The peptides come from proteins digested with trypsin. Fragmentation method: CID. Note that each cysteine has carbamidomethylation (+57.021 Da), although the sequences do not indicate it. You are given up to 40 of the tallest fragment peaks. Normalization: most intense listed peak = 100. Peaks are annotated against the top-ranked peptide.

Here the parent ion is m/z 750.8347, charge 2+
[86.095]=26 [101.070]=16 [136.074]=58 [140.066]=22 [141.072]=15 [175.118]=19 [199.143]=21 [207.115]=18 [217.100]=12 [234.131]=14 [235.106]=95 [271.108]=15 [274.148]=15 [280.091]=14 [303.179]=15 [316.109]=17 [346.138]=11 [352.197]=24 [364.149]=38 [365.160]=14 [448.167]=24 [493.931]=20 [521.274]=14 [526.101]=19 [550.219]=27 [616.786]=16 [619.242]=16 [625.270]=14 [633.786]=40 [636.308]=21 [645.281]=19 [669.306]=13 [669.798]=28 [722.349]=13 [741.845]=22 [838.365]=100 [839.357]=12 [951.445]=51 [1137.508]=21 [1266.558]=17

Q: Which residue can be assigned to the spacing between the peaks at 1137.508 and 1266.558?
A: A residue mass of 129.043, that of glutamate (E), matches the observed gap of 129.050.

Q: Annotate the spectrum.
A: [(175.118, "y1 +R"), (303.179, "y2 +Q"), (521.274, "y4 +AF"), (636.308, "y5 +D"), (838.365, "y7 +SD"), (951.445, "y8 +L"), (1137.508, "y10 +GE"), (1266.558, "y11 +E"), (633.786, "y11 2+"), (669.306, "y12 2+ +A"), (235.106, "b2 +YA"), (364.149, "b3 +E"), (550.219, "b5 +GE"), (625.270, "y11-NH3 2+"), (217.100, "b2-H2O"), (346.138, "b3-H2O"), (645.281, "b6-H2O"), (207.115, "a2"), (86.095, "imm. L/I"), (101.070, "imm. Q"), (136.074, "imm. Y")]

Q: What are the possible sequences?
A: YAEGELSDDAFQR
Chance of being right: 0.99

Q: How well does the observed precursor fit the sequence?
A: We calculate m/z 750.8337, so the error is +1.3 ppm.

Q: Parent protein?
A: SHOCT domain-containing protein (BM92_07935, A0A059TUV4), residues 102 to 114 (other genes whose proteins hold it: 1).

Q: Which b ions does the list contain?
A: b2, b3 and b5.